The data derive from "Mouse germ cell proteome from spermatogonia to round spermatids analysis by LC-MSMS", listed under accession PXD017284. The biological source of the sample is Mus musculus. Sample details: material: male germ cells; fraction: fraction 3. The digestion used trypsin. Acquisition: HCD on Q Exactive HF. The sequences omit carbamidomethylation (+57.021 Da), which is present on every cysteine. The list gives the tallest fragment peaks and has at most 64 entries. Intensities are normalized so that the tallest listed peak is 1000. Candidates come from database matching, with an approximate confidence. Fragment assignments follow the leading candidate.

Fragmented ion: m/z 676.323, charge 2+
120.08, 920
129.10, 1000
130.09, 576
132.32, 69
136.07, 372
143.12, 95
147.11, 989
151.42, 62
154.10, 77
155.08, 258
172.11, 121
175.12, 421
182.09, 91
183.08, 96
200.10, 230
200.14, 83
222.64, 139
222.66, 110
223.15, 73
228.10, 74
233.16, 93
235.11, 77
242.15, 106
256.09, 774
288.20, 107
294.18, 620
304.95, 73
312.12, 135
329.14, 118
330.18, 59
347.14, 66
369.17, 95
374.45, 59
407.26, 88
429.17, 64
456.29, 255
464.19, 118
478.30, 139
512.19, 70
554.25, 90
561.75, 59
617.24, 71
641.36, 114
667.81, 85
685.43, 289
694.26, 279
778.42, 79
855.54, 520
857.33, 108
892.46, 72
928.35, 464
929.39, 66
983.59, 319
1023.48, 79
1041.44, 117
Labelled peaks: y_1 +K at 147.11; y_2 +F at 294.18; y_3 +L at 407.26; y_4 +A at 478.30; y_5 +Y at 641.36; y_6 +H at 778.42; y_7 +N at 892.46; b_2 +QA at 200.10; b_3 +E at 329.14; y_1-H2O at 129.10; y_1-NH3 at 130.09; b_2-H2O at 182.09; b_2-NH3 at 183.08; b_3-NH3 at 312.12; b_6-NH3 at 694.26; b_6-H2O++ at 347.14; b_7-NH3 at 857.33; b_7-NH3++ at 429.17; b_8-NH3 at 928.35; b_8-H2O++ at 464.19; b_9-NH3 at 1041.44; a_2 at 172.11; parent-NH3++ at 667.81; int. YA at 235.11; int. EMNH at 512.19; Imm-F at 120.08; Imm-Y at 136.07
Peptide call: QAEMNHYALFK
Assignment confidence: 99%
Matched intensity: 61%
Backbone bonds with an ion: 9 of 10
Order taken from the database: Q1-A2